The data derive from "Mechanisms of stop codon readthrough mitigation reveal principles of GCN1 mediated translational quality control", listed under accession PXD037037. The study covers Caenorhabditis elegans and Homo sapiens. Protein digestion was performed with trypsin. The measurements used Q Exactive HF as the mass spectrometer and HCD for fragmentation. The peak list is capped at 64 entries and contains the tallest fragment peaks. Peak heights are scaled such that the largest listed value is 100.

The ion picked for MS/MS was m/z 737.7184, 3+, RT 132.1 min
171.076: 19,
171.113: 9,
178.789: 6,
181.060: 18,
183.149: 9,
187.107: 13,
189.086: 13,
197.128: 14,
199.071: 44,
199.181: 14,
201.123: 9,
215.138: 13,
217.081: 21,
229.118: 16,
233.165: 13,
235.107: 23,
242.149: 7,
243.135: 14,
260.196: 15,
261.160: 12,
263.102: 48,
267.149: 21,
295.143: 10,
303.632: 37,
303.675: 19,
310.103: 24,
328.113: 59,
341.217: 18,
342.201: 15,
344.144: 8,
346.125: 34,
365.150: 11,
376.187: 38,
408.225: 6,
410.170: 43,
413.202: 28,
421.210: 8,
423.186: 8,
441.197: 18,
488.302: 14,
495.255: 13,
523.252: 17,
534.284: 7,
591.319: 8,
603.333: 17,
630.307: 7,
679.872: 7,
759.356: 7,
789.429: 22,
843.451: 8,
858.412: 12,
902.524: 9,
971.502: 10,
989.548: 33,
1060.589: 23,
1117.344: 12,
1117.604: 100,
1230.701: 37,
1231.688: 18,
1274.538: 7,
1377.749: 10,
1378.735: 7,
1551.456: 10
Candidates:
#1 ESEIIDFFLGASLK(cm)DEVLK (confidence 75%)
Neutral mass: 2210.133 Da
Peak labels: 260.196 (y2) | 488.302 (y4) | 603.333 (y5) | 789.429 (y6) | 902.524 (y7) | 989.548 (y8) | 1060.589 (y9) | 1117.604 (y10) | 1230.701 (y11) | 1377.749 (y12) | 217.081 (b2) | 346.125 (b3) | 199.071 (b2-18) | 328.113 (b3-18) | 441.197 (b4-18) | 189.086 (a2) | 171.113 (internal-LG) | 201.123 (internal-SL) | 215.138 (internal-EI-28) | 229.118 (internal-ID) | 233.165 (internal-FL-28) | 235.107 (internal-DF-28) | 242.149 (internal-LGA) | 243.135 (internal-EI) | 261.160 (internal-FL) | 263.102 (internal-DF) | 267.149 (internal-FF-28) | 295.143 (internal-FF) | 342.201 (internal-IID) | 344.144 (internal-DEV) | 376.187 (internal-IDF) | 408.225 (internal-FFL) | 410.170 (internal-DFF) | 523.252 (internal-IDFF)